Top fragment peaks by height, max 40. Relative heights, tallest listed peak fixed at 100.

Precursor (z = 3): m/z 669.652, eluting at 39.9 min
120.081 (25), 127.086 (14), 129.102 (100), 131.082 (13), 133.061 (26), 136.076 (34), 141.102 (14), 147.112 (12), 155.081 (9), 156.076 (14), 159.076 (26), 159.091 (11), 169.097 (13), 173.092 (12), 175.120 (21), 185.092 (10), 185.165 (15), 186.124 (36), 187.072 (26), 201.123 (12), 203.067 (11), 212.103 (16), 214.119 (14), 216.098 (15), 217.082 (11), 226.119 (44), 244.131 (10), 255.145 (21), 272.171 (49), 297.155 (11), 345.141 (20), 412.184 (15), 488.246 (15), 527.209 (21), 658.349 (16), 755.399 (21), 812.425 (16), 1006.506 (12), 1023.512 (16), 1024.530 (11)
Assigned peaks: a2 131.08, b2 159.08, y1 175.12, internal-GPG 212.10, b3 216.10, y2-NH3 255.15, y2 272.17, internal-PQA 297.16, b4 345.14, internal-PQAD 412.18, y4 488.25, internal-PQADD 527.21, y6 658.35, y7 755.40, y8 812.43, y10 1023.51
Match: SAGEIPQADDPNGPGLSEPR (near certain)
Chemical formula: C83H131N25O33
Theoretical neutral mass: 2005.9341 Da
Backbone bonds with an ion: 10 of 19
Order not fixed by the main ion series: S1-A2, I5-D10, P11-N12, G15-L16, S17-E18

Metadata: The enzyme used for digestion was trypsin. Data acquired on Q Exactive HF.